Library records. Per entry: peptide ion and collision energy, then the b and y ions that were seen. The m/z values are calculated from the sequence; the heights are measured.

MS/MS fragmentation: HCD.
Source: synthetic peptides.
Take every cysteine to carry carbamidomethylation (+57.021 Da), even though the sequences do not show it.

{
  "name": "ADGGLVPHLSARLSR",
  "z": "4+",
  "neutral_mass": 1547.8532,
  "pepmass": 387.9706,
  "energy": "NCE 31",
  "peaks": [[175.119, 40, "y1"], [187.071, 50, "b2"], [313.854, 40, "y8(3+)"], [345.206, 20, "y6(2+)"], [346.205, 140, "y9(3+)"], [379.228, 10, "y10(3+)"], [401.748, 70, "y7(2+)"], [470.278, 150, "y8(2+)"], [518.804, 1000, "y9(2+)"], [568.338, 120, "y10(2+)"], [624.880, 20, "y11(2+)"], [653.391, 20, "y12(2+)"], [689.405, 10, "y6"], [802.489, 20, "y7"]]
}

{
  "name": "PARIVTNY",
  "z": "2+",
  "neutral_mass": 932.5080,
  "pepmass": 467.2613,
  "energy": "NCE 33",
  "peaks": [[169.097, 60, "b2"], [182.081, 950, "y1"], [219.645, 100, "b4(2+)"], [269.179, 230, "b5(2+)"], [296.124, 170, "y2"], [319.703, 190, "b6(2+)"], [325.198, 220, "b3"], [376.724, 130, "b7(2+)"], [397.172, 40, "y3"], [438.282, 260, "b4"], [537.351, 490, "b5"], [638.398, 510, "b6"], [752.441, 1000, "b7"], [765.425, 70, "y6"], [836.462, 230, "y7"]]
}

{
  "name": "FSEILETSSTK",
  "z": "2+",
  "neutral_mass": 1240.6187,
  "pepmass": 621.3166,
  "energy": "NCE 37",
  "peaks": [[147.113, 196, "y1"], [235.108, 505, "b2"], [248.160, 340, "y2"], [335.193, 485, "y3"], [364.150, 402, "b3"], [422.225, 587, "y4"], [477.234, 62, "b4"], [523.272, 876, "y5"], [652.315, 711, "y6"], [765.399, 1000, "y7"], [878.483, 371, "y8"], [1007.526, 206, "y9"], [1094.558, 196, "y10"]]
}

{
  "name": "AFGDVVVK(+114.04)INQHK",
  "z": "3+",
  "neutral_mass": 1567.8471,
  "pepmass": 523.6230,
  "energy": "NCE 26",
  "peaks": [[147.113, 10, "y1"], [219.113, 100, "b2"], [276.134, 10, "b3"], [284.172, 10, "y2"], [391.161, 10, "b4"], [412.230, 20, "y3"], [441.251, 10, "y6(2+)"], [490.785, 40, "y7(2+)"], [526.273, 30, "y4"], [540.320, 80, "y8(2+)"], [589.854, 70, "y9(2+)"], [639.357, 40, "y5"], [647.367, 70, "y10(2+)"], [675.878, 1000, "y11(2+)"], [749.412, 130, "y12(2+)"], [881.495, 50, "y6"], [980.564, 40, "y7"]]
}

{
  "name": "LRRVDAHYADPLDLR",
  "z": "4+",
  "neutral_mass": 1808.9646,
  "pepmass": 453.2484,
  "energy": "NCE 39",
  "peaks": [[175.119, 270, "y1"], [213.650, 10, "b3(2+)"], [270.192, 20, "b2"], [283.500, 70, "b7(3+)"], [288.203, 1000, "y2"], [307.187, 80, "y5(2+)"], [320.698, 510, "b5(2+)"], [337.854, 20, "b8(3+)"], [356.217, 130, "b6(2+)"], [361.533, 10, "b9(3+)"], [399.876, 100, "b10(3+)"], [403.230, 220, "y3"], [424.746, 910, "b7(2+)"], [506.278, 100, "b8(2+)"], [516.314, 110, "y4"], [541.796, 50, "b9(2+)"], [599.310, 190, "b10(2+)"], [613.367, 210, "y5"], [640.389, 30, "b5"], [711.426, 20, "b6"], [728.394, 20, "y6"]]
}

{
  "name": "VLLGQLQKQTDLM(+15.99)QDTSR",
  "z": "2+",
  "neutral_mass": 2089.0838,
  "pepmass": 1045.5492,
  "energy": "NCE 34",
  "peaks": [[175.119, 320, "y1"], [213.160, 1000, "b2"], [262.151, 170, "y2"], [326.244, 360, "b3"], [363.199, 1000, "y3"], [383.265, 90, "b4"], [478.226, 130, "y4"], [511.324, 400, "b5"], [606.284, 280, "y5"], [624.408, 250, "b6"], [669.820, 90, "y11(2+)"], [752.466, 160, "b7"], [753.320, 140, "y6"], [790.391, 90, "y13(2+)"], [866.404, 480, "y7"], [882.931, 270, "y15(2+)"], [939.473, 140, "y16(2+)"], [981.431, 220, "y8"], [996.015, 130, "y17(2+)"], [1008.620, 180, "b9"], [1082.478, 470, "y9"], [1210.537, 520, "y10"], [1224.695, 210, "b11"], [1338.632, 470, "y11"], [1466.690, 250, "y12"], [1579.774, 180, "y13"]]
}

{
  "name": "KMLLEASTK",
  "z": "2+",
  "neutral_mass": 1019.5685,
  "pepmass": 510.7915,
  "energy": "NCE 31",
  "peaks": [[147.113, 167, "y1"], [248.160, 131, "y2"], [260.143, 107, "b2"], [335.193, 202, "y3"], [373.227, 83, "b3"], [406.230, 274, "y4"], [486.311, 60, "b4"], [535.272, 298, "y5"], [615.353, 48, "b5"], [648.356, 452, "y6"], [686.391, 36, "b6"], [761.440, 1000, "y7"], [773.423, 36, "b7"], [874.470, 83, "b8"], [892.481, 881, "y8"]]
}

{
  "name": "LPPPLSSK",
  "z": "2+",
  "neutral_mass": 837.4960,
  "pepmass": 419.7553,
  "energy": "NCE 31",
  "peaks": [[147.113, 50, "y1"], [211.144, 120, "b2"], [234.145, 20, "y2"], [266.160, 30, "y5(2+)"], [308.197, 30, "b3"], [314.687, 210, "y6(2+)"], [321.177, 50, "y3"], [363.213, 360, "y7(2+)"], [405.250, 10, "b4"], [434.261, 30, "y4"], [531.314, 250, "y5"], [628.366, 1000, "y6"], [725.419, 100, "y7"]]
}

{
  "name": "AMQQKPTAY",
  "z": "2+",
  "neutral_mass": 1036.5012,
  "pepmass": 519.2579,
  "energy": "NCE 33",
  "peaks": [[182.081, 1000, "y1"], [203.085, 350, "b2"], [253.118, 230, "y2"], [331.143, 160, "b3"], [418.219, 120, "y7(2+)"], [451.219, 570, "y4"], [459.202, 80, "b4"], [483.739, 90, "y8(2+)"], [579.314, 410, "y5"], [707.372, 300, "y6"], [785.397, 130, "b7"], [835.431, 330, "y7"], [856.435, 210, "b8"]]
}

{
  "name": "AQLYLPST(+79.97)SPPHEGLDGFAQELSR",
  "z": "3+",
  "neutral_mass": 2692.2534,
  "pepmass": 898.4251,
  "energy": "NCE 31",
  "peaks": [[175.119, 70, "y1"], [200.103, 760, "b2"], [313.187, 630, "b3"], [375.235, 60, "y3"], [476.250, 180, "b4"], [504.278, 40, "y4"], [589.334, 100, "b5"], [703.373, 50, "y6"], [729.852, 120, "y13(2+)"], [778.379, 100, "y14(2+)"], [826.905, 1000, "y15(2+)"], [870.421, 330, "y16(2+)"], [907.463, 310, "y8"], [1022.490, 110, "y9"], [1052.970, 480, "y19(2+)"], [1109.512, 120, "y20(2+)"], [1191.044, 70, "y21(2+)"], [1192.596, 220, "y11"], [1247.586, 70, "y22(2+)"], [1321.638, 110, "y12"], [1458.697, 60, "y13"], [1555.750, 70, "y14"], [1652.803, 100, "y15"]]
}

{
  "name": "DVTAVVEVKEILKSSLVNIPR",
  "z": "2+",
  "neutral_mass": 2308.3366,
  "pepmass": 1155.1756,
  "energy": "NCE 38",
  "peaks": [[175.119, 120, "y1"], [215.103, 347, "b2"], [272.172, 360, "y2"], [316.150, 493, "b3"], [385.256, 93, "y3"], [387.187, 1000, "b4"], [486.256, 813, "b5"], [499.299, 133, "y4"], [585.324, 307, "b6"], [598.367, 67, "y5"], [711.451, 80, "y6"], [714.367, 200, "b7"], [748.962, 67, "y13(2+)"], [798.483, 200, "y7"], [813.435, 53, "b8"], [856.496, 27, "b16(2+)"], [885.515, 507, "y8"], [912.551, 53, "y16(2+)"], [997.604, 27, "y18(2+)"], [1013.610, 427, "y9"], [1070.573, 147, "b10"], [1126.694, 467, "y10"], [1239.778, 280, "y11"], [1368.821, 307, "y12"], [1496.916, 160, "y13"], [1595.984, 27, "y14"]]
}

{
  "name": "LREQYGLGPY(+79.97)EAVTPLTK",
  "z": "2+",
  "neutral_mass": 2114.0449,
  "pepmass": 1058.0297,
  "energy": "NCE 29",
  "peaks": [[147.113, 20, "y1"], [248.160, 220, "y2"], [270.192, 40, "b2"], [399.235, 20, "b3"], [458.297, 1000, "y4"], [527.294, 80, "b4"], [559.345, 300, "y5"], [658.413, 40, "y6"], [690.357, 110, "b5"], [693.808, 70, "b11(2+)"], [729.327, 80, "b12(2+)"], [729.451, 30, "y7"], [747.378, 30, "b6"], [829.385, 20, "b14(2+)"], [860.462, 270, "b7"], [877.911, 30, "b15(2+)"], [917.484, 130, "b8"], [1198.576, 40, "y10"], [1255.597, 150, "y11"], [1386.609, 40, "b11"], [1457.646, 30, "b12"], [1556.714, 240, "b13"], [1588.766, 20, "y14"], [1657.762, 170, "b14"]]
}

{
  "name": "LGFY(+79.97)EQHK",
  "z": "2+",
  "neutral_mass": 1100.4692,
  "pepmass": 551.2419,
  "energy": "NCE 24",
  "peaks": [[147.113, 80, "y1"], [171.113, 90, "b2"], [284.172, 30, "y2"], [318.181, 40, "b3"], [392.655, 20, "y5(2+)"], [412.230, 30, "y3"], [466.189, 640, "y6(2+)"], [478.189, 40, "b7(2+)"], [494.700, 1000, "y7(2+)"], [541.273, 70, "y4"], [561.211, 50, "b4"], [690.253, 30, "b5"], [784.303, 260, "y5"], [818.312, 30, "b6"], [931.371, 180, "y6"], [955.371, 80, "b7"], [988.392, 300, "y7"]]
}

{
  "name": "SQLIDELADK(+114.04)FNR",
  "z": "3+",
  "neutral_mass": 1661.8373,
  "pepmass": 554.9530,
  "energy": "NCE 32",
  "peaks": [[175.119, 120, "y1"], [216.098, 990, "b2"], [289.162, 170, "y2"], [329.182, 220, "b3"], [339.688, 60, "y4(2+)"], [397.201, 80, "y5(2+)"], [432.720, 70, "y6(2+)"], [436.230, 320, "y3"], [442.266, 30, "b4"], [489.262, 120, "y7(2+)"], [553.783, 40, "y8(2+)"], [557.293, 30, "b5"], [611.297, 150, "y9(2+)"], [667.839, 150, "y10(2+)"], [678.368, 310, "y4"], [686.336, 60, "b6"], [724.381, 80, "y11(2+)"], [793.395, 690, "y5"], [799.420, 20, "b7"], [864.432, 1000, "y6"], [977.516, 360, "y7"], [1106.559, 180, "y8"], [1221.586, 540, "y9"], [1334.670, 30, "y10"]]
}